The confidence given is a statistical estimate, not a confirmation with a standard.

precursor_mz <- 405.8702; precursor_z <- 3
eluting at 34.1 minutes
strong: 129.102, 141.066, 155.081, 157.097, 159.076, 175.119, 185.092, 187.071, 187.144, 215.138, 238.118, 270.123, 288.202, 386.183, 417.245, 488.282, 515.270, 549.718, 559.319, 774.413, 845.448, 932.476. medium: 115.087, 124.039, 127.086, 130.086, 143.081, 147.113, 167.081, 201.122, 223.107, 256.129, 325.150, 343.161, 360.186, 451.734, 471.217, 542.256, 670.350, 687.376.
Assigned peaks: 175.119 [y1], 288.202 [y2], 417.245 [y3], 488.282 [y4], 559.319 [y5], 687.376 [y6], 774.413 [y7], 845.448 [y8], 932.476 [y9], 515.270 [y10++], 187.071 [b2], 670.350 [y6-NH3], 159.076 [a2], 256.129 [a3], 115.087 [int(AA-CO)], 143.081 [int(AA)], 157.097 [int(PS-CO)], 167.081 [int(PS-H2O)], 185.092 [int(PS)], 343.161 [int(PSAS)], 471.217 [int(PSASQ)], 542.256 [int(PSASQA)]
Sequence: GEPSASQAAELR, probability 99%
Modifications: none
Formula: C49H82N16O20
Precursor mass error: -0.3 ppm
Explained intensity: 67%
Cleavages seen: 10 of 11
Source protein: ADP-ribose glycohydrolase MACROD1 (MACROD1, Q9BQ69)
Taxon: Homo sapiens
Order not shown by the fragments: G1-E2

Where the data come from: The sample material stems from Homo sapiens. Fragmentation: HCD.